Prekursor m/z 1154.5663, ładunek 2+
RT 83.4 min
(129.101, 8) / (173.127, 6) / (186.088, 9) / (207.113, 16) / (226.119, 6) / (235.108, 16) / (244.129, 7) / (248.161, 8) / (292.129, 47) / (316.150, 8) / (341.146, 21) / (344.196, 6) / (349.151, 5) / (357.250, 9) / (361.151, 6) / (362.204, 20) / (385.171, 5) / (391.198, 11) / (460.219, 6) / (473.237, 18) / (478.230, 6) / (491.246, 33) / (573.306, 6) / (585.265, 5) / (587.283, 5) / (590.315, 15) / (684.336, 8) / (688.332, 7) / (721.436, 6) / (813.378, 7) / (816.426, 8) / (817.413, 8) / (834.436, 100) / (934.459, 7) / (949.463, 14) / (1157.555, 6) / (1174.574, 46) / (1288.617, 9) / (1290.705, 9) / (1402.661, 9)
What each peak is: y2 +TK (248.161); y3 +N (362.204); y4 +E (491.246); y5 +V (590.315); y7 +PF (834.436); y8 +D (949.463); y10 +PQ (1174.574); y11 +N (1288.617); y12 +N (1402.661); b2 +SF (235.108); b3 +G (292.129); b4 +V (391.198); b5 +S (478.230); y1-H2O (129.101); y3-H2O (344.196); y4-H2O (473.237); y7-H2O (816.426); y7-NH3 (817.413); y10-NH3 (1157.555); b5-H2O (460.219); b6-H2O (573.306); b7-H2O (688.332); a2 (207.113); internal PQ (226.119); internal GVS (244.129); internal SID (316.150); internal PQD (341.146); internal PQDPF (585.265); internal PFVEN (587.283); internal PQDPFV (684.336)
Likeliest peptide: SFGVSIDSLNNPQDPFVENTK (very high, 99%)
Mass error: +7.0 ppm
Explained intensity: 87%
Backbone bonds with an ion: 13 of 20
Source protein: Cytochrome P450 3A7 (CYP3A7, P24462)
Position in protein: 188-208
Taxon: Homo sapiens
Precursor neutral mass: 2307.118 Da
Order not shown by the fragments: S1-F2, I6-L9, P12-Q13, P15-F16, T20-K21

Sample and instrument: Source species: Homo sapiens. Conditions of this sample: clinical group: histologically normal; time: fetal; material: liver; extract: basic reversed-phase peptide fractionation; method: basic reversed-phase fractionation, LTQ Orbitrap Elite; fraction: 17. The peptide ions were fragmented by HCD.